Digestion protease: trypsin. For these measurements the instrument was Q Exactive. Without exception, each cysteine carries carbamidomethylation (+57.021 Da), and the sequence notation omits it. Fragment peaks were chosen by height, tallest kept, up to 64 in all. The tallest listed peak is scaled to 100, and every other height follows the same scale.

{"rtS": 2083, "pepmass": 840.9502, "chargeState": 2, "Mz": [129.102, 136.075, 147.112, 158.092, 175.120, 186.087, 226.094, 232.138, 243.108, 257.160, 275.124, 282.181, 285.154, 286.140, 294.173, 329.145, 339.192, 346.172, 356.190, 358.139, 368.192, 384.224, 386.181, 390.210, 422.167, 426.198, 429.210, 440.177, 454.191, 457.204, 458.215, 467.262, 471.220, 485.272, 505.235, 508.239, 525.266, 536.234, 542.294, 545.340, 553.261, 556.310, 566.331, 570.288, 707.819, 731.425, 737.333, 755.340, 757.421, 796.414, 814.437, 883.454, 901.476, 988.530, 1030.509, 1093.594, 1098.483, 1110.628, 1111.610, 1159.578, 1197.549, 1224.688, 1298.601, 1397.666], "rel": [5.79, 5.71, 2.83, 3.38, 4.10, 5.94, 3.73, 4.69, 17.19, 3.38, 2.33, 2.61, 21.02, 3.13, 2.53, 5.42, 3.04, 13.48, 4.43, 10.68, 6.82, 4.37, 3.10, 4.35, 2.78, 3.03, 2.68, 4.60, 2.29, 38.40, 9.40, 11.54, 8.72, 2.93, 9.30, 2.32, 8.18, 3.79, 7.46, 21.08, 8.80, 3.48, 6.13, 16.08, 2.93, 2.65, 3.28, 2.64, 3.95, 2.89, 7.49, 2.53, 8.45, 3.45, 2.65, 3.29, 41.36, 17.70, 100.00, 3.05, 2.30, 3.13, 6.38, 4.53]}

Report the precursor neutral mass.
Result 1679.886 Da; calc: (m/z − 1.00728) × 2.

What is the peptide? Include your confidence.
VDNQIPLSGPN(deam)SIIGR, high

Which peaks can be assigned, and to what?
- 1111.610: y11+
- 457.204: b4+
- 545.340: y5+
- 243.108: internal NQ
- 570.288: b5+
- 553.261: b5-NH3+
- 471.220: internal DNQI
- 901.476: y9+
- 814.437: y8+
- 542.294: a5+
- 329.145: b3+
- 232.138: y2+
- 440.177: b4-NH3+
- 356.190: internal NQI
- 175.120: y1+
- 757.421: y7+
- 556.310: y11++
- 158.092: y1-NH3+
- 1093.594: y11-H2O+
- 1224.688: y12+
- 429.210: a4+
- 883.454: y9-H2O+

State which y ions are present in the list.
y1, y2, y5, y7, y8, y9, y11 and y12.

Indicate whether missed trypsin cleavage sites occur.
None were missed.

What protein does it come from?
Superoxide dismutase [Cu-Zn] (GSMUA_59570.1, A0A804HZ51, Musa acuminata), residues 99 to 114 (not unique: other genes encoding it, 1).